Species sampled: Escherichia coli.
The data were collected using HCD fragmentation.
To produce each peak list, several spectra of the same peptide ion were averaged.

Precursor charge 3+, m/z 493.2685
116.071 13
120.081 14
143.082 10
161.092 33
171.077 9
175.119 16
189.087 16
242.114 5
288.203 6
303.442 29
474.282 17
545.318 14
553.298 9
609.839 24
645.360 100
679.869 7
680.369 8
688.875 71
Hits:
- TSALREQFAWLR: 99%
Modifications: none; Chemical formula: C67H104N20O18; Monoisotopic mass: 1476.7837 Da; Explained intensity: 87%; Order not shown by the fragments: R5-F8
Matched peaks: {"120.081": "immonium F", "161.092": "a2", "171.077": "b2-H2O", "175.119": "y1", "189.087": "b2", "242.114": "b3-H2O", "288.203": "y2", "474.282": "y3", "545.318": "y4", "553.298": "y8++", "609.839": "y9++", "645.360": "y10++", "679.869": "y11-H2O++", "680.369": "y11-H2O++ isotope", "688.875": "y11++"}